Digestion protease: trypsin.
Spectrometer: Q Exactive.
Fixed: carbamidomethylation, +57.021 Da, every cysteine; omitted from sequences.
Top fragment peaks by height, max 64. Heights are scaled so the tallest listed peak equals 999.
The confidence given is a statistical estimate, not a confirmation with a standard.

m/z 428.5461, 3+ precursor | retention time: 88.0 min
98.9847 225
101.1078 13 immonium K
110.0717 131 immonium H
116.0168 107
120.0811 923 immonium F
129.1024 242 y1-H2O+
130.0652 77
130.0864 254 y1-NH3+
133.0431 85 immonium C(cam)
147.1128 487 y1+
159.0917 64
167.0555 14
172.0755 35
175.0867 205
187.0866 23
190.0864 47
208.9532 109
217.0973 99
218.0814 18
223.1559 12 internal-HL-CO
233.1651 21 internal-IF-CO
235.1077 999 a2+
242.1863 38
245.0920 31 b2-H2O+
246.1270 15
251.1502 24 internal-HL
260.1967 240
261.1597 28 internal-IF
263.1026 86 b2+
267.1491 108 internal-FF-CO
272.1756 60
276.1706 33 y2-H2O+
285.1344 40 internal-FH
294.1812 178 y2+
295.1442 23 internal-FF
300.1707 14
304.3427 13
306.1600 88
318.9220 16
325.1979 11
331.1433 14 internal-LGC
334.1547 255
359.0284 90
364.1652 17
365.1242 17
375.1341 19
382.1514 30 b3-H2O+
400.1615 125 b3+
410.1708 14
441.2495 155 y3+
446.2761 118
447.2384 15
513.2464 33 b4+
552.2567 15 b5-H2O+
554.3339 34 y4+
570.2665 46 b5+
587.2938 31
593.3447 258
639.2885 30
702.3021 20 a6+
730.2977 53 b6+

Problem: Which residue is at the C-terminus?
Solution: K, lysine.

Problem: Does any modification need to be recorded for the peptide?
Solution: No, nothing to report.

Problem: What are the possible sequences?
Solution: DFHLGCIFFK, 0.99

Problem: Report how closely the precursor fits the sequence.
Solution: The calculated m/z comes out at 428.5462, for an error of -0.3 ppm.